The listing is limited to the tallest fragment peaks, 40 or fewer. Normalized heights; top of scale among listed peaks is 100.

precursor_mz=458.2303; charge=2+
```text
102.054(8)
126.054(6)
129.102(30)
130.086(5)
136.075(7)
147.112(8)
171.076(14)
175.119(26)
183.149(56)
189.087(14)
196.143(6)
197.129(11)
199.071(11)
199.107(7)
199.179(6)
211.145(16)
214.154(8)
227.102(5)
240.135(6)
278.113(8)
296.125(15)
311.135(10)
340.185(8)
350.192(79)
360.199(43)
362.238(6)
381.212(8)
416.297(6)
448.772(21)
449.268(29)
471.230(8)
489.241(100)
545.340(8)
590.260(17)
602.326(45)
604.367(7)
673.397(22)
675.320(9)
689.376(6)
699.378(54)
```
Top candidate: ESPIEGQR (0.99)
Mods: none; Elemental formula: C37H62N12O15; Calculated mass: 914.4458 Da; Error: +0.3 ppm; Share of listed intensity explained: 64%; Neutral mass: 914.446 Da; Residues whose order the peaks leave open: E1-S2, G6-Q7
Ions assigned:
```text
102.054(8) = a1
126.054(6) = ?
129.102(30) = ?
130.086(5) = ?
136.075(7) = ?
147.112(8) = ?
171.076(14) = ?
175.119(26) = y1
183.149(56) = int(PI-CO)
189.087(14) = a2
196.143(6) = ?
197.129(11) = ?
199.071(11) = b2-H2O
199.107(7) = ?
199.179(6) = ?
211.145(16) = int(PI)
214.154(8) = ?
227.102(5) = ?
240.135(6) = ?
278.113(8) = ?
296.125(15) = b3-H2O
311.135(10) = ?
340.185(8) = int(PIE)
350.192(79) = y6++
360.199(43) = y3
362.238(6) = ?
381.212(8) = ?
416.297(6) = ?
448.772(21) = ?
449.268(29) = ?
471.230(8) = y4-H2O
489.241(100) = y4
545.340(8) = ?
590.260(17) = ?
602.326(45) = y5
604.367(7) = ?
673.397(22) = ?
675.320(9) = ?
689.376(6) = ?
699.378(54) = y6
```

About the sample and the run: Conditions of this sample: run type: standard. Fragment ions were generated by HCD. Material: synthetic peptides.